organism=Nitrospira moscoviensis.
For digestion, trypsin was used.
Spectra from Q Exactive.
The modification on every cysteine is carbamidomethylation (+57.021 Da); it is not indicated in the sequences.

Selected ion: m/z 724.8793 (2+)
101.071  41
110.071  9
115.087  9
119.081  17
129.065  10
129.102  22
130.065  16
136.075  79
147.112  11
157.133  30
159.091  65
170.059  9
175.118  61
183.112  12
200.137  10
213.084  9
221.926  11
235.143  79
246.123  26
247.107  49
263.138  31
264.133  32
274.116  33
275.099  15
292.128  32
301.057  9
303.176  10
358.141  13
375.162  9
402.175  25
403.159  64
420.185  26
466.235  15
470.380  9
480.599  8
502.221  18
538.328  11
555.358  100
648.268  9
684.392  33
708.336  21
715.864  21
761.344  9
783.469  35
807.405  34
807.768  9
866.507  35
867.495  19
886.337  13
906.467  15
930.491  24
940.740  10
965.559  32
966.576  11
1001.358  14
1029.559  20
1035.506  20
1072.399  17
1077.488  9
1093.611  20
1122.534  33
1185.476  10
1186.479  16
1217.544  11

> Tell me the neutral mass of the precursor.
Take the m/z, subtract 1.00728, multiply what remains by 2, and you get 1447.744 Da.

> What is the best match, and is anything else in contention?
1. QYQVM(ox)VEPGLLR	very strong, 99%

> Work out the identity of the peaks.
555.358: y5, 136.075: immonium Y, 403.159: b3-NH3, 175.118: y1, 101.071: a1, 866.507: y8-CH4SO, 783.469: y7, 684.392: y6, 274.116: b2-H2O, 264.133: a2, 292.128: b2, 420.185: b3, 402.175: b3-H2O, 930.491: y8, 715.864: p-H2O^2, 1029.559: y9, 502.221: b4-NH3, 275.099: b2-NH3, 538.328: y5-NH3, 648.268: b5-H2O
Probably mixed in: AAWSEVVNQYQR, charge 2, m/z 725.85; its peaks: 303.176: y2, 466.235: y3, 708.336: y5, 807.405: y6, 906.467: y7